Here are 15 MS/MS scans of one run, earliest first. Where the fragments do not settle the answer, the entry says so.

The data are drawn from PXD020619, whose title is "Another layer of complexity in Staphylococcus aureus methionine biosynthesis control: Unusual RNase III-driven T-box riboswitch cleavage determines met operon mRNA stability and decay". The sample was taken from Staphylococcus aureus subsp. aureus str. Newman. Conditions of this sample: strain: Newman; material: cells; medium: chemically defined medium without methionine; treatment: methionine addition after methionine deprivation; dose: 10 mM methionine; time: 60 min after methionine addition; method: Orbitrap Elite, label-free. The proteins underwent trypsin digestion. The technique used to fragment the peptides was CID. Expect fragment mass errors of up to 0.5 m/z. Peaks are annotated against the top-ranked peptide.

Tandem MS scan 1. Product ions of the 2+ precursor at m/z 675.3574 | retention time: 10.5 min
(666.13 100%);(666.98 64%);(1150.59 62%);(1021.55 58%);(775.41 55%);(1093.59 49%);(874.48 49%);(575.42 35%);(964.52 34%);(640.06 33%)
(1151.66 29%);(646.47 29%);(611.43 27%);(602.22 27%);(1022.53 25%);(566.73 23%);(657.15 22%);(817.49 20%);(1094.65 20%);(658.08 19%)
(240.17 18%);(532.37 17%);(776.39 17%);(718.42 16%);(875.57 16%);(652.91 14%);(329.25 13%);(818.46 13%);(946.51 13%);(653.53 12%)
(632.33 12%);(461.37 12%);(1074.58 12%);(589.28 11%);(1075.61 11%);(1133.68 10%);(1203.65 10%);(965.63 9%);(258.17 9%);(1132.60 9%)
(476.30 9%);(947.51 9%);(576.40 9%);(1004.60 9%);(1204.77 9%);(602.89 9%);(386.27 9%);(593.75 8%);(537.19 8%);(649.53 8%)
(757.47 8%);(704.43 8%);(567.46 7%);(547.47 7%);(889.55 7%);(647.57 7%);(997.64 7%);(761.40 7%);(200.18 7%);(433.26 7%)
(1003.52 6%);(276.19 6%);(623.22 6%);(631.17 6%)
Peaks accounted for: 276.19 y(2) +EK, 461.37 y(3) +K(+57.02), 532.37 y(4) +A, 646.47 y(5) +N, 775.41 y(6) +E, 874.48 y(7) +V, 1021.55 y(8) +F, 1150.59 y(9) +E, 640.06 y(10)++ +K, 200.18 b(2) +AK, 329.25 b(3) +E, 476.30 b(4) +F, 575.42 b(5) +V, 704.43 b(6) +E, 818.46 b(7) +N, 889.55 b(8) +A, 1074.58 b(9) +K(+57.02), 1203.65 b(10) +E, 258.17 y(2)-H2O, 757.47 y(6)-H2O, 1003.52 y(8)-H2O, 1132.60 y(9)-H2O, 547.47 a(5), 666.13 precursor-H2O++, 576.40 b(5) isotope, 647.57 y(5) isotope, 776.39 y(6) isotope, 875.57 y(7) isotope, 1022.53 y(8) isotope, 1151.66 y(9) isotope, 1204.77 b(10) isotope
Likeliest peptide: AKEFVENAK(+57.02)EK
Est. probability: 70%
Close rivals: other - 30%
Measured neutral mass: 1348.700 Da

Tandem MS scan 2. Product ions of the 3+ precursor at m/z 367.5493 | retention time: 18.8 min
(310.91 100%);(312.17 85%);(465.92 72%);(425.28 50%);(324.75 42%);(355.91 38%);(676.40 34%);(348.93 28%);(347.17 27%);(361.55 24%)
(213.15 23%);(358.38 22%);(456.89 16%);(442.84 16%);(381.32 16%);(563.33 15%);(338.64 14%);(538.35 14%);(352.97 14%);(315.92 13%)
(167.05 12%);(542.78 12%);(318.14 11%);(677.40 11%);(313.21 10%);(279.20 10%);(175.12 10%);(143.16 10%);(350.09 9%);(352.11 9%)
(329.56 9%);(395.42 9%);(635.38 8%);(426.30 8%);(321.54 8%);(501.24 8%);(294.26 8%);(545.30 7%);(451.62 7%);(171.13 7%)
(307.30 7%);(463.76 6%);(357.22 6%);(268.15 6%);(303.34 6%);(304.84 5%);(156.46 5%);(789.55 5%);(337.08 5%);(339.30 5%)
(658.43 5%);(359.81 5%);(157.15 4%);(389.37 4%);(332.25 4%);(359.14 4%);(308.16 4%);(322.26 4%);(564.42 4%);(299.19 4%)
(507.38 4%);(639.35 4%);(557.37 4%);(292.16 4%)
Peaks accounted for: 175.12 y(1) +R, 312.17 y(2) +H, 425.28 y(3) +I, 213.15 y(3)++, 538.35 y(4) +L, 639.35 y(5) +T, 465.92 y(7)++ +H(+57.02)P, 310.91 y(7)+++, 171.13 b(2) +GL, 563.33 b(5) +H(+57.02)PT, 676.40 b(6) +L, 338.64 b(6)++, 789.55 b(7) +I, 395.42 b(7)++, 463.76 b(8)++ +H, 294.26 y(2)-H2O, 456.89 y(7)-H2O++, 347.17 b(3)-H2O, 545.30 b(5)-H2O, 658.43 b(6)-H2O, 143.16 a(2), 361.55 precursor-H2O+++, 426.30 y(3) isotope, 564.42 b(5) isotope, 677.40 b(6) isotope
Likeliest peptide: GLH(+57.02)PTLIHR
Est. probability: 65%
Close rivals: other - 35%
Measured neutral mass: 1099.626 Da

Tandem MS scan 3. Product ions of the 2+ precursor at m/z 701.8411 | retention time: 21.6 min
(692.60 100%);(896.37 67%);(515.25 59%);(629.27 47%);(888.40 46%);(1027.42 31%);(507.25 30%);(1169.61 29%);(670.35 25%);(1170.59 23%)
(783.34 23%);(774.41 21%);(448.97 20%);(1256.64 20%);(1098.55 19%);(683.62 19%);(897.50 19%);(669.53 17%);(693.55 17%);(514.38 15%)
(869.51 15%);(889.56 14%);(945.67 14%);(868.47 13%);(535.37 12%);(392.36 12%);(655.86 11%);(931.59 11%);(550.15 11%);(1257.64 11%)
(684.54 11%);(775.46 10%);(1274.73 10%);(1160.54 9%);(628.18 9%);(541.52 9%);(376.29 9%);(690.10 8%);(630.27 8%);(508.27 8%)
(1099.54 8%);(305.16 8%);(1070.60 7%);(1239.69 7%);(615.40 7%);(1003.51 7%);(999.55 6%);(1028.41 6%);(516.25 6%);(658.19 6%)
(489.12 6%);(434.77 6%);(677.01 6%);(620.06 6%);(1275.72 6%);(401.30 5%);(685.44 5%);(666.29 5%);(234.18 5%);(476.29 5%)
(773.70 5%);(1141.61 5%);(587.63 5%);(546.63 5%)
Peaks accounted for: 234.18 y(2) +SK, 305.16 y(3) +A, 376.29 y(4) +A, 507.25 y(5) +M, 774.41 y(8) +PGI, 888.40 y(9) +N, 1003.51 y(10) +D, 515.25 b(4), 629.27 b(5) +N, 783.34 b(7) +PG, 392.36 b(7)++, 896.37 b(8) +I, 1027.42 b(9) +M, 514.38 b(9)++, 1098.55 b(10) +A, 1169.61 b(11) +A, 1256.64 b(12) +S, 1239.69 b(12)-NH3, 868.47 a(8), 999.55 a(9), 1141.61 a(11), 692.60 precursor-H2O++, 508.27 y(5) isotope, 516.25 b(4) isotope, 630.27 b(5) isotope, 775.46 y(8) isotope, 889.56 y(9) isotope, 897.50 b(8) isotope, 1028.41 b(9) isotope, 1099.54 b(10) isotope, 1170.59 b(11) isotope, 1257.64 b(12) isotope
Likeliest peptide: (+57.02)-GREDNPGIMAASK
Est. probability: 65%
Close rivals: other - 35%
Measured neutral mass: 1401.668 Da

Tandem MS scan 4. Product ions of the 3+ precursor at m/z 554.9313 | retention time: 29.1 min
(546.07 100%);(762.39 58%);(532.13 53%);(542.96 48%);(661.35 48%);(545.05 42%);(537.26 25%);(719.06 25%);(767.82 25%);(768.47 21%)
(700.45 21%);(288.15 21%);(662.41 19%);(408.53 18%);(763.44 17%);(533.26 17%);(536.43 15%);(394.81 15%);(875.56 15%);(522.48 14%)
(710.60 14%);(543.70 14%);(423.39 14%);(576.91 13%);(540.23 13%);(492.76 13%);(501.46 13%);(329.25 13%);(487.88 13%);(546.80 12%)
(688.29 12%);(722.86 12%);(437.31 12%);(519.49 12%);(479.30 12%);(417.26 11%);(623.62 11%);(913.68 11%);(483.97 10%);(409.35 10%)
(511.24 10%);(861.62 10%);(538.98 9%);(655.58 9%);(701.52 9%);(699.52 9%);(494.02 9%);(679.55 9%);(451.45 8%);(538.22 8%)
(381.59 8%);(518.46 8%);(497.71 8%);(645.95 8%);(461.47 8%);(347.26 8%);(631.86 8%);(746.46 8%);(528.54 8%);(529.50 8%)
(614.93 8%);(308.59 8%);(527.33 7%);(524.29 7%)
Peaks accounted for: 288.15 y(2) +LR, 417.26 y(3) +E, 532.13 y(4) +D, 661.35 y(5) +E, 762.39 y(6) +T, 875.56 y(7) +I, 524.29 y(9)++ +GD, 645.95 y(11)++ +KN(+0.98), 710.60 y(12)++ +E, 767.82 y(13)++ +D, 308.59 b(5)++, 394.81 b(7)++ +GD, 451.45 b(8)++ +I, 688.29 b(12)++, 614.93 b(11)-H2O++, 533.26 y(4) isotope, 662.41 y(5) isotope, 763.44 y(6) isotope
Likeliest peptide: KDEKN(+0.98)GDITEDELR
Est. probability: 95%
Monoisotopic mass: 1661.7744 Da
Backbone bonds with an ion: 10 of 13
Measured neutral mass: 1661.772 Da
Order taken from the database: K4-N5, G6-D7, L13-R14

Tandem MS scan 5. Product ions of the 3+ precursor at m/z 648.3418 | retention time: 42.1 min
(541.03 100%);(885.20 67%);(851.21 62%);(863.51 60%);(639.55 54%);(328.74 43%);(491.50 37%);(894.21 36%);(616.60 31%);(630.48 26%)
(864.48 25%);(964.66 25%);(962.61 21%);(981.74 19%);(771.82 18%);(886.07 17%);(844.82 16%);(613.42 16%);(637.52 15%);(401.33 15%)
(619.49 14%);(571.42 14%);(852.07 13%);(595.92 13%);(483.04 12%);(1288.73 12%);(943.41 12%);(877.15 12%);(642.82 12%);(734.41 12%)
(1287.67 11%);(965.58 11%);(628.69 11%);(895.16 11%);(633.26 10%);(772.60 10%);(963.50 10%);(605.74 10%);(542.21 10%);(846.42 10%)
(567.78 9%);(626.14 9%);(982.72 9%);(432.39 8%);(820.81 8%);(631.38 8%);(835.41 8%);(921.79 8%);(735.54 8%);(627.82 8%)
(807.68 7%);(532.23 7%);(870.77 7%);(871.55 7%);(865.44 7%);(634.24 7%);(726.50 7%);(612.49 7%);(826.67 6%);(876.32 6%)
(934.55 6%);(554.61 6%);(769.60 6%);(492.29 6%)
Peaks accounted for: 401.33 y(3) +PER, 981.74 y(8), 491.50 y(8)++, 541.03 y(9)++ +V, 605.74 y(10)++ +Q(+0.98), 844.82 y(15)++, 894.21 y(16)++ +V, 571.42 b(6), 734.41 b(7) +Y, 863.51 b(8) +Q(+0.98), 432.39 b(8)++, 962.61 b(9) +V, 1287.67 b(12) +PVE, 820.81 b(15)++ +VRP, 885.20 b(16)++ +E, 964.66 y(8)-NH3, 642.82 precursor-H2O+++, 864.48 b(8) isotope, 963.50 b(9) isotope, 965.58 y(8)-NH3 isotope, 982.72 y(8) isotope
Likeliest peptide: RVGGSNYQ(+0.98)VPVEVRPER
Est. probability: 95%
Monoisotopic mass: 1942.0021 Da
Backbone bonds with an ion: 10 of 16
Measured neutral mass: 1942.004 Da
Order taken from the database: G3-N6, P10-E12, V13-R14

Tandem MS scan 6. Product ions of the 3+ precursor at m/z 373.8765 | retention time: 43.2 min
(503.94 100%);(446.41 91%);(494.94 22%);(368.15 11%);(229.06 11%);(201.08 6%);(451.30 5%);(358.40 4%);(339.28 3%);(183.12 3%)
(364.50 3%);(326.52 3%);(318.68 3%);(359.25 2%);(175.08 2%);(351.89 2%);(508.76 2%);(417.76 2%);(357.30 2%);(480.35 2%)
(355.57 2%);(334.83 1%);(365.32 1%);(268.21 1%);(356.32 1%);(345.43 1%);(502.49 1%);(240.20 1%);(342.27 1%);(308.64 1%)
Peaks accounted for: 451.30 y(3) +FER, 318.68 y(4)++ +K(+57.02), 446.41 y(7)++ +GVV, 503.94 y(8)++ +D, 229.06 b(2) +ID, 494.94 y(8)-H2O++, 201.08 a(2)
Likeliest peptide: IDGVVK(+57.02)FER
Est. probability: 70%
Close rivals: other - 30%
Measured neutral mass: 1118.608 Da

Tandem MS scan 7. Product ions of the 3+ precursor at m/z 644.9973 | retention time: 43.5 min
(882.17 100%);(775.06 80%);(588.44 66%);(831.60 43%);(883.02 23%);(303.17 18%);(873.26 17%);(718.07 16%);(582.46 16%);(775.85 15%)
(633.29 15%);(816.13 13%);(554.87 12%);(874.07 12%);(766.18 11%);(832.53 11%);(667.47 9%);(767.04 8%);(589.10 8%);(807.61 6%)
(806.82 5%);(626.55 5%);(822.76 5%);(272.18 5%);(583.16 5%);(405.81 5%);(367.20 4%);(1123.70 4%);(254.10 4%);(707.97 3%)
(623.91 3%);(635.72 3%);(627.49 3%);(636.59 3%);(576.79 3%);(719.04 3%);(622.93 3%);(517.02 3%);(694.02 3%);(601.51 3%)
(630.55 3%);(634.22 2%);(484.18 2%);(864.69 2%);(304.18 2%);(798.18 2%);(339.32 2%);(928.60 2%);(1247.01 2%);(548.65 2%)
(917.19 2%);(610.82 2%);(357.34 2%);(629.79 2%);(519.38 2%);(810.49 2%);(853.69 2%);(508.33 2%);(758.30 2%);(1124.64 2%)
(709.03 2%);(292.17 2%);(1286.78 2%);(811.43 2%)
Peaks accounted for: 303.17 y(2) +KR, 405.81 y(6)++, 623.91 y(9)++ +H(+57.02)IE, 667.47 y(10)++ +S, 718.07 y(11)++ +T, 775.06 y(12)++ +N, 831.60 y(13)++ +I, 554.87 y(13)+++, 882.17 y(14)++ +T, 588.44 y(14)+++, 272.18 b(3) +GIT, 1123.70 b(10), 707.97 b(12)++ +YQ, 816.13 b(14)++ +TD, 254.10 b(3)-H2O, 367.20 b(4)-H2O, 582.46 b(6)-H2O or y(14)-H2O+++, 766.18 y(12)-H2O++ or y(12)-NH3++, 873.26 y(14)-H2O++ or y(14)-NH3++, 1124.64 b(10) isotope
Likeliest peptide: GITINTSH(+57.02)IEYQTDKR
Est. probability: 45%
Close rivals: GITINTSHIE(+57.02)YQTDKR - 25%; other - 30%
Measured neutral mass: 1931.970 Da

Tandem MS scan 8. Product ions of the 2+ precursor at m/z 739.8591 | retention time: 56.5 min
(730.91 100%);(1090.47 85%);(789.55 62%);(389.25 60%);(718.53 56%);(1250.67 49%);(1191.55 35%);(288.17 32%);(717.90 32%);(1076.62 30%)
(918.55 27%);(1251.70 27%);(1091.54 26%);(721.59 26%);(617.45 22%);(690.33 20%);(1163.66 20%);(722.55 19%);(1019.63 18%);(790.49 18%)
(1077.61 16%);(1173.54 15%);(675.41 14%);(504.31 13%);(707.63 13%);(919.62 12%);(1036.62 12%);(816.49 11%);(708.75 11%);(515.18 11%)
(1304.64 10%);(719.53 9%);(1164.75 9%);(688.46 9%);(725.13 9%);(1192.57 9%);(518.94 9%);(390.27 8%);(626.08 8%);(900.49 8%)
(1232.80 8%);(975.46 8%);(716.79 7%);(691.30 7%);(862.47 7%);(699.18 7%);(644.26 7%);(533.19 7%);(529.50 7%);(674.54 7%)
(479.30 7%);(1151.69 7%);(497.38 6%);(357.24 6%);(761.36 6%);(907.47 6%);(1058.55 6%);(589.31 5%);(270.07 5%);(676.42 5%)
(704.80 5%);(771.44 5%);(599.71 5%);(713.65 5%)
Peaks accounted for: none
Likeliest peptide: no confident match
Measured neutral mass: 1477.704 Da

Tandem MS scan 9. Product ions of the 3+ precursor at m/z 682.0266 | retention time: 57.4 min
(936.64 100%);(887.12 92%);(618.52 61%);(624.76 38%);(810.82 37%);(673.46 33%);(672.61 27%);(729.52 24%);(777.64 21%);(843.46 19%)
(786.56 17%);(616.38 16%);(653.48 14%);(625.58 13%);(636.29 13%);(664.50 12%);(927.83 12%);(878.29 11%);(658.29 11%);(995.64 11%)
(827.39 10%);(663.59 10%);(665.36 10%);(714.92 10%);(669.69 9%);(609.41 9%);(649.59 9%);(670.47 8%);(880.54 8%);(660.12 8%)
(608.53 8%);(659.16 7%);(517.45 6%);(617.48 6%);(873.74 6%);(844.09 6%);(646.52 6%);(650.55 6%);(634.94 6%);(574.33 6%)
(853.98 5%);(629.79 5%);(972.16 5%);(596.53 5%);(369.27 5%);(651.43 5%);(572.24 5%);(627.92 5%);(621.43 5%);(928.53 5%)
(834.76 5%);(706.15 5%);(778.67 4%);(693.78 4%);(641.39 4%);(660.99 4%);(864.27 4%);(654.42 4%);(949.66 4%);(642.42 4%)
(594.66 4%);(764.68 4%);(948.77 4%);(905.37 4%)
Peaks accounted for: 517.45 y(5), 616.38 y(6) +V, 786.56 y(14)++, 843.46 y(15)++ +N, 887.12 y(16)++ +S, 936.64 y(17)++ +V, 624.76 y(17)+++, 972.16 y(18)++ +A, 714.92 b(13)++, 949.66 b(18)++, 777.64 y(14)-H2O++, 658.29 b(7) or b(12)++, 729.52 y(7) or y(13)++, 617.48 y(6) isotope
Likeliest peptide: TAVSNNAD(+57.02)NKNELVSLAVK
Est. probability: 30%
Close rivals: TAVSNNADNK(+57.02)NELVSLAVK - 20%; TAVSNNADNKNE(+57.02)LVSLAVK - 10%; other - 40%
Measured neutral mass: 2043.058 Da

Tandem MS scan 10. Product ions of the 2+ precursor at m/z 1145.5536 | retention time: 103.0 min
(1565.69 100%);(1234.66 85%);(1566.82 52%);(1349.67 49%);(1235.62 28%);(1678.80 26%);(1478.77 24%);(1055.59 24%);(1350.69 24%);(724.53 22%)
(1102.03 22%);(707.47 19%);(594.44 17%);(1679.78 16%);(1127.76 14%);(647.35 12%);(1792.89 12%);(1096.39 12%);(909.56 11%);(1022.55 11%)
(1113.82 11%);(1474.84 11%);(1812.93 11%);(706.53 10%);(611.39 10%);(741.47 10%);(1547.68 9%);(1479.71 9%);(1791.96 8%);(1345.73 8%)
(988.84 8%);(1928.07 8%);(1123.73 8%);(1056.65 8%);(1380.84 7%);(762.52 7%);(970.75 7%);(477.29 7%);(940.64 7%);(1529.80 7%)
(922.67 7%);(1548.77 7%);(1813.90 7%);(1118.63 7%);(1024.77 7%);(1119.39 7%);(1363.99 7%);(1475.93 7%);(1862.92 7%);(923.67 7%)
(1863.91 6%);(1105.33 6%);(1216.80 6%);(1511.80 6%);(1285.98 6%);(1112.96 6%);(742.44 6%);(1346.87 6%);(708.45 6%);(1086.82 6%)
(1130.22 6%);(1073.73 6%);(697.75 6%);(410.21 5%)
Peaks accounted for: 477.29 y(4), 647.35 y(6) +GI, 762.52 y(7) +D, 909.56 y(8) +M(+15.99), 1022.55 y(9) +L, 1234.66 y(11) +PD, 1349.67 y(12) +D, 1478.77 y(13) +E, 1565.69 y(14) +S, 1678.80 y(15) +I, 1791.96 y(16) +L, 1862.92 y(17) +A, 988.84 y(18)++ +L, 611.39 b(7), 724.53 b(8) +I, 940.64 b(10) +SE, 1055.59 b(11) +D, 1380.84 b(14) +PDL, 1812.93 b(18), 1928.07 b(19) +D, 1547.68 y(14)-H2O, 410.21 b(5)-NH3, 594.44 b(7)-NH3, 706.53 b(8)-H2O, 707.47 b(8)-NH3, 922.67 b(10)-H2O, 708.45 b(8)-NH3 isotope, 1056.65 b(11) isotope, 1235.62 y(11) isotope, 1350.69 y(12) isotope, 1479.71 y(13) isotope, 1566.82 y(14) isotope, 1679.78 y(15) isotope, 1813.90 b(18) isotope, 1863.91 y(17) isotope
Likeliest peptide: GAANLALISEDPDLM(+15.99)DGIDSQK isolated at M+1
Est. probability: 99%
Monoisotopic mass: 2288.0842 Da
Backbone bonds with an ion: 14 of 21
Measured neutral mass: 2289.093 Da (M+1 peak)
Order taken from the database: G1-N4, P12-D13, G17-I18, S20-K22

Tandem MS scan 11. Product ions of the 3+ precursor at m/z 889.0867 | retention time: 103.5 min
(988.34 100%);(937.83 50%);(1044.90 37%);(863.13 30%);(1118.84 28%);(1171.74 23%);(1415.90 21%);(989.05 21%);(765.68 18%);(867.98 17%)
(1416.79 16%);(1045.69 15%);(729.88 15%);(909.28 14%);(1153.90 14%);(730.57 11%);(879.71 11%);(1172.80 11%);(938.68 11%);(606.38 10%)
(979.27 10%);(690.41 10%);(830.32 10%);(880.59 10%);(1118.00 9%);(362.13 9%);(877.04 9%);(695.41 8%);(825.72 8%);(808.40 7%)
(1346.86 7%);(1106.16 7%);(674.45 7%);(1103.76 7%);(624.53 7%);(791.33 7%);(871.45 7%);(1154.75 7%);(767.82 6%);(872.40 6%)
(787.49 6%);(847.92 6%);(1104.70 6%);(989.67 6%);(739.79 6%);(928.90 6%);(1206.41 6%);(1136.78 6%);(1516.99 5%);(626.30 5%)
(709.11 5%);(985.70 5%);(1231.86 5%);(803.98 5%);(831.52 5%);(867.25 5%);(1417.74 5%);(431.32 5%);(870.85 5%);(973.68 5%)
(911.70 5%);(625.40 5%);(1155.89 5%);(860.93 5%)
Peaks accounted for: 624.53 y(6), 695.41 y(7) +A, 808.40 y(8) +I, 879.71 y(9) +A, 729.88 y(14)++, 765.68 y(15)++ +A, 909.28 y(18)++ +GTE, 937.83 y(19)++ +G, 988.34 y(20)++ +T, 1044.90 y(21)++ +I, 1118.00 y(22)++ +M(+15.99), 1153.90 y(23)++ +A, 690.41 b(7), 791.33 b(8) +T, 1206.41 b(13), 709.11 b(15)++ +PI, 985.70 b(20)++, 979.27 y(20)-H2O++, 606.38 y(6)-H2O or y(18)+++, 830.32 y(16)++ or b(9)-H2O
Likeliest peptide: GDADAM(+15.99)ITGGTEAPITHMAIAGFSASR isolated at M+1
Est. probability: 99%
Monoisotopic mass: 2663.2320 Da
Backbone bonds with an ion: 13 of 26
Measured neutral mass: 2664.238 Da (M+1 peak)
Order taken from the database: G1-D4, G10-E12, P14-I15, T16-M18, G22-R27

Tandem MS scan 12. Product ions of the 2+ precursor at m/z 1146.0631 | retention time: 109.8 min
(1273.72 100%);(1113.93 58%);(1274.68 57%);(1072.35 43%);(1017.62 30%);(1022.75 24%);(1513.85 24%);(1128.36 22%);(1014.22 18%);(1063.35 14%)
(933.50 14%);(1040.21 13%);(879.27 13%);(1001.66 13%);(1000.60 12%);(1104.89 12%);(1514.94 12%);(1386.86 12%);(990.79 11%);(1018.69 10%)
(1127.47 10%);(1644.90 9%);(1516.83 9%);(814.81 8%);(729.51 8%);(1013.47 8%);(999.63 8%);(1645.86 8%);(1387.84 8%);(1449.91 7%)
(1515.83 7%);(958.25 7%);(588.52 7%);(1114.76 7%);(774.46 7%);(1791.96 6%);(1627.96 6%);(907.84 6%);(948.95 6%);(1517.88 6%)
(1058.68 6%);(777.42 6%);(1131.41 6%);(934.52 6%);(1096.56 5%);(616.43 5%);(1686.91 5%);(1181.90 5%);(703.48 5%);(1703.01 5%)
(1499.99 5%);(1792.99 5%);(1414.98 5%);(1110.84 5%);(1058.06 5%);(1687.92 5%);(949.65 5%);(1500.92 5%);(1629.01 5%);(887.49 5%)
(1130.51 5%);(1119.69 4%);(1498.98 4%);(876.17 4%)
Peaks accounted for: 774.46 b(7), 1017.62 b(9) +KD, 1130.51 b(10) +L, 1414.98 b(12) +M(+15.99)H, 1513.85 b(13) +V, 1072.35 b(19)++, 999.63 b(9)-H2O, 1000.60 b(9)-NH3, 1386.86 a(12), 1014.22 y(9) or b(18)-H2O++, 1018.69 b(9) isotope, 1514.94 b(13) isotope
Likeliest peptide: LFEITGLKDLM(+15.99)HVN(+0.98)EGTEVE
Est. probability: 45%
Close rivals: LFEITGLKDLM(+15.99)HVNEGTEVE isolated at M+1 - 40%; C(+57.02)KPIFEELPGWTEDVTNVR isolated at M+1 - 5%
Measured neutral mass: 2290.112 Da

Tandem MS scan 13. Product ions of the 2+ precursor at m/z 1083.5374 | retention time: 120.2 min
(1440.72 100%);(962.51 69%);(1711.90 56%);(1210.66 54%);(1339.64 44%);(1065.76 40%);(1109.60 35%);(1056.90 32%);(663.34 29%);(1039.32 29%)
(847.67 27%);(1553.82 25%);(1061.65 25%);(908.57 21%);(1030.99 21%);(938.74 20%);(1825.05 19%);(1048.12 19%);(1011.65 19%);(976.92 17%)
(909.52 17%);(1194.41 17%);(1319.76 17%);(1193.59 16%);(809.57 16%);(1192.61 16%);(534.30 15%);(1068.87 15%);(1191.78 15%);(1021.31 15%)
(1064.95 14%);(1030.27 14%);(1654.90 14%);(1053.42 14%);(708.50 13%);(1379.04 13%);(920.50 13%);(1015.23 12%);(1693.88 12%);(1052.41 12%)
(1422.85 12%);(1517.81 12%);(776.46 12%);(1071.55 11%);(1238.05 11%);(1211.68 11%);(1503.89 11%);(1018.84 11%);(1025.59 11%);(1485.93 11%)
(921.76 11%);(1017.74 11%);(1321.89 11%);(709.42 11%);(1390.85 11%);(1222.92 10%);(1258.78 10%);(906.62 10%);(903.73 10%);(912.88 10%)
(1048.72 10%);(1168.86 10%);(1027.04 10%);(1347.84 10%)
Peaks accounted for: 534.30 y(4), 663.34 y(5) +E, 776.46 y(6) +I, 962.51 y(8) +DA, 1109.60 y(9) +F, 1210.66 y(10) +T, 1339.64 y(11) +E, 1440.72 y(12) +T, 1553.82 y(13) +L, 1654.90 y(14) +T, 1711.90 y(15) +G, 1825.05 y(16) +I, 1319.76 b(12), 1390.85 b(13) +A, 1503.89 b(14) +I, 1192.61 y(10)-H2O, 1193.59 y(10)-NH3, 1693.88 y(15)-H2O, 708.50 b(7)-H2O, 809.57 b(8)-H2O, 847.67 y(15)-H2O++ or y(7), 1211.68 y(10) isotope
Likeliest peptide: VNQIGTLTETFDAIEM(+57.02)AQK
Est. probability: 50%
Close rivals: VNQIGTLTETFDAIEMAQK(+57.02) - 15%; VNQIGTLTETFDAIE(+57.02)MAQK - 5%; other - 30%
Measured neutral mass: 2165.060 Da

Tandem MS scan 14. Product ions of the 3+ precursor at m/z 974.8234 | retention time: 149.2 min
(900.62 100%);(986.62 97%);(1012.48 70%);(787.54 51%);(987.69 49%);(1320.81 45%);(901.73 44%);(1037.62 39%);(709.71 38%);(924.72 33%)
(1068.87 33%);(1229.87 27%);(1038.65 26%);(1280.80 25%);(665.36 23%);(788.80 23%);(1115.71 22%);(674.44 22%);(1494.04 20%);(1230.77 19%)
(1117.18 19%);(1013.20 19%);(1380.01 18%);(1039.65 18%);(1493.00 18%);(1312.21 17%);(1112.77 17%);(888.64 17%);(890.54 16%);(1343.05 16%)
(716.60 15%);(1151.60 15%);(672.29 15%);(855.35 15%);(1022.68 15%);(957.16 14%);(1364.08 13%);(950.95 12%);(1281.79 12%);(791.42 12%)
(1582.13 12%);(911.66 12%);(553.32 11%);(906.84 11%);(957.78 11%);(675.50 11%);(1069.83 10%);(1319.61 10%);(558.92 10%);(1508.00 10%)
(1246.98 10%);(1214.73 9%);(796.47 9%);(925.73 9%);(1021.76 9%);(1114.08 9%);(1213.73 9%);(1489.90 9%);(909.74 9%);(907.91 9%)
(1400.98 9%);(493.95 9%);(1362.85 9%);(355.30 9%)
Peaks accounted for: 986.62 y(8), 493.95 y(8)++, 1115.71 y(9) +E, 1068.87 y(18)++, 1246.98 y(21)++ +NEI, 674.44 b(5), 787.54 b(6) +I, 900.62 b(7) +I, 1112.77 b(9) +PD, 709.71 b(12)++ +SFA, 675.50 b(5) isotope, 901.73 b(7) isotope, 987.69 y(8) isotope
Likeliest peptide: (+57.02)-IIFNEIIPDSFAYINEPTQENLER
Est. probability: 40%
Close rivals: other - 60%
Measured neutral mass: 2921.448 Da

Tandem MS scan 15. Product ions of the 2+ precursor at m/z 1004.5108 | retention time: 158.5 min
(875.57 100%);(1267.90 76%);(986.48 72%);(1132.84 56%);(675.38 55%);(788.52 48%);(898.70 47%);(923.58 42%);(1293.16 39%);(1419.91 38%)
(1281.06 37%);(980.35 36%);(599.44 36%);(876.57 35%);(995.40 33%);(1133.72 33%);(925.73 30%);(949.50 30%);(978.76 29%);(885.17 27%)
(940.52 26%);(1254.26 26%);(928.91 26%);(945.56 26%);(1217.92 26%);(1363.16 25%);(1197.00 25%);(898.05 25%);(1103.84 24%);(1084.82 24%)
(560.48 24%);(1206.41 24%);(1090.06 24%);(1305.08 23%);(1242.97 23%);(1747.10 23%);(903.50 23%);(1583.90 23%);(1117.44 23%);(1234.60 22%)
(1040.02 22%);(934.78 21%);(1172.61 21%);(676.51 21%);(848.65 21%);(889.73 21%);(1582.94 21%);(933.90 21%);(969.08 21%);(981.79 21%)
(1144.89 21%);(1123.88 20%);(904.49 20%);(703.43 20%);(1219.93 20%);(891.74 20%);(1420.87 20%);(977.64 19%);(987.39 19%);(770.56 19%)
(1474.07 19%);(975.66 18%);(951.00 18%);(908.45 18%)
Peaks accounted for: 560.48 y(5), 675.38 y(6) +D, 788.52 y(7) +L, 875.57 y(8) +S, 1103.84 y(10) +DI, 1217.92 y(11) +N, 1419.91 y(13) +DS, 1582.94 y(14) +Y, 848.65 y(15)++ +L, 898.05 y(16)++ +V, 703.43 b(6), 1132.84 b(10), 1219.93 b(11) +S, 1747.10 b(16), 770.56 y(7)-H2O, 995.40 precursor-H2O++, 676.51 y(6) isotope, 876.57 y(8) isotope, 1133.72 b(10) isotope, 1420.87 y(13) isotope, 1583.90 y(14) isotope
Likeliest peptide: LVVLYDSNDISLDGELNK isolated at M+1
Est. probability: 75%
Close rivals: LVVLYDSN(+0.98)DISLDGELNK - 10%; other - 15%
Measured neutral mass: 2007.007 Da (M+1 peak)